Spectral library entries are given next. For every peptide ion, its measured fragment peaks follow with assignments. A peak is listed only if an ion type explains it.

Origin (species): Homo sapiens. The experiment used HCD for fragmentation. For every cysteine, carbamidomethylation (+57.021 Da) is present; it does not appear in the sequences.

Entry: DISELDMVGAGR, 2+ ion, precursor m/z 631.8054
```
- 88.040; 31 "a1"
- 102.055; 114 "immonium E"
- 104.053; 29 "immonium M"
- 175.119; 98 "y1"
- 189.087; 71 "internal SE-CO"
- 199.071; 41 "internal SE-H2O"
- 201.123; 1000 "a2"
- 217.082; 188 "internal SE"
- 229.118; 366 "b2"
- 232.140; 55 "y2"
- 298.141; 95 "b3-H2O"
- 303.177; 46 "y3"
- 312.155; 28 "internal ISE-H2O"
- 316.151; 83 "b3"
- 330.165; 49 "internal ISE"
- 343.172; 24 "y4-NH3"
- 360.198; 278 "y4"
- 427.182; 118 "b4-H2O"
- 445.192; 102 "b4"
- 459.269; 162 "y5"
- 590.307; 256 "y6"
- 705.333; 432 "y7"
- 818.419; 339 "y8"
- 947.465; 155 "y9"
- 1016.478; 37 "y10-H2O"
- 1034.493; 513 "y10"
```
Assignment confidence: 99%

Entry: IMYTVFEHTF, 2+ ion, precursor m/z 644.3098
```
- 104.053; 58 "immonium M"
- 110.072; 139 "immonium H"
- 120.081; 157 "immonium F"
- 136.076; 266 "immonium Y"
- 166.087; 22 "y1"
- 173.128; 51 "internal TV-CO"
- 201.123; 54 "internal TV"
- 217.137; 1000 "a2"
- 237.124; 69 "internal YT-CO"
- 239.114; 100 "internal HT"
- 245.132; 319 "b2"
- 247.107; 27 "internal YT-H2O"
- 265.118; 52 "internal YT"
- 267.109; 92 "internal EH"
- 386.181; 142 "y3-H2O"
- 396.159; 23 "internal MYT"
- 404.192; 225 "y3"
- 408.197; 47 "b3"
- 414.175; 81 "internal FEH"
- 513.242; 66 "y8-H2O^2"
- 515.225; 104 "y4-H2O"
- 533.238; 77 "y4"
- 662.294; 63 "y5-H2O"
- 680.303; 141 "y5"
- 761.354; 41 "y6-H2O"
- 779.376; 91 "y6"
- 862.403; 46 "y7-H2O"
- 880.414; 144 "y7"
- 1025.474; 102 "y8-H2O"
- 1043.481; 232 "y8"
- 1174.508; 43 "y9"
- 1175.516; 46 "y9 M+1"
```
Assignment confidence: 99%

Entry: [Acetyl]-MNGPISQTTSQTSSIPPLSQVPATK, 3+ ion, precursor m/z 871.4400
```
- 129.103; 41 "y1-H2O"
- 130.087; 38 "y1-NH3"
- 146.064; 18 "a1"
- 147.113; 88 "y1"
- 172.072; 41 "internal NG"
- 174.059; 54 "b1"
- 216.098; 20 "internal SQ"
- 248.161; 58 "y2"
- 288.102; 92 "b2"
- 298.176; 31 "internal PIS"
- 317.146; 19 "internal SQT"
- 345.122; 118 "b3"
- 382.207; 17 "internal NGPI"
- 416.250; 166 "y4"
- 442.175; 17 "b4"
- 470.778; 55 "y9^2"
- 515.323; 18 "y5"
- 519.304; 772 "y10^2"
- 523.291; 45 "internal PPLSQ"
- 527.265; 37 "a5"
- 538.238; 43 "b5-NH3"
- 555.261; 91 "b5"
- 622.358; 173 "internal PPLSQV"
- 730.411; 61 "y7"
- 854.369; 34 "b8-NH3"
- 940.545; 96 "y9"
- 954.429; 46 "b9-H2O"
- 1037.600; 1000 "y10"
- 1041.475; 19 "b10-H2O"
```
Assignment confidence: 90%